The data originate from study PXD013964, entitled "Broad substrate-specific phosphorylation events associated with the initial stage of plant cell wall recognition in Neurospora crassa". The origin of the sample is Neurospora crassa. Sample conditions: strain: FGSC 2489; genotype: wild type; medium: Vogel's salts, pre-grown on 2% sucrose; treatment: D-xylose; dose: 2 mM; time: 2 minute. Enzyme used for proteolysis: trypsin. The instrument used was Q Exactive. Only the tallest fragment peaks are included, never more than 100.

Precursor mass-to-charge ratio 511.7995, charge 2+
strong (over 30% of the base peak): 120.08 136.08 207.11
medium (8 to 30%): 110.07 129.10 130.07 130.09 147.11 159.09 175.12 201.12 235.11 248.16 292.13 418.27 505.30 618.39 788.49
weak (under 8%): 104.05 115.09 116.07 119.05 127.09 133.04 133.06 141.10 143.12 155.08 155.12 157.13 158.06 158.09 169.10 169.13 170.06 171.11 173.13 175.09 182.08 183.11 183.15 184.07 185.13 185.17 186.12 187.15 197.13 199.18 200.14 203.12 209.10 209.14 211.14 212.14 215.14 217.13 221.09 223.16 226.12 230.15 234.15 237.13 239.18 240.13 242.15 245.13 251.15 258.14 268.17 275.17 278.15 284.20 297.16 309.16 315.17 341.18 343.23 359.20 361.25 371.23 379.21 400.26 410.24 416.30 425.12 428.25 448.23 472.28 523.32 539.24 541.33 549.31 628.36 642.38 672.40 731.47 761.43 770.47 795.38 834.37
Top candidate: AYGLLSGLTK
Assignment confidence: confident, 99%
Could also be: none
Molecular formula: C47H79N11O14
Calculated monoisotopic mass: 1021.5808 Da
Mass error: +3.6 ppm
Bonds covered: 8 of 9
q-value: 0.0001
Protein's organism: Neurospora crassa
Neutral mass: 1021.584 Da
Order not shown by the fragments: A1-Y2
Assigned peaks: 136.08 [Imm-Y]; 207.11 [a2]; 129.10 [y1-H2O]; 788.49 [y8]; 235.11 [b2]; 505.30 [y5]; 147.11 [y1]; 292.13 [b3]; 618.39 [y6]; 248.16 [y2]; 130.09 [y1-NH3]; 418.27 [y4]; 201.12 [int(LS)]; 143.12 [int(GL-CO)]; 258.14 [int(LSG)]; 230.15 [y2-H2O]; 221.09 [int(YG)]; 361.25 [y3]; 171.11 [int(GL)]; 343.23 [y3-H2O]; 731.47 [y7]; 173.13 [int(LS-CO)]; 359.20 [int(SGLT)]; 187.15 [int(LT-CO)]; 197.13 [int(LT-H2O)]; 371.23 [int(GLLS)]; 284.20 [int(GLL)]; 240.13 [int(LSG-H2O)]; 400.26 [y4-H2O]; 215.14 [int(LT)]; 770.47 [y8-H2O]; 183.11 [int(LS-H2O)]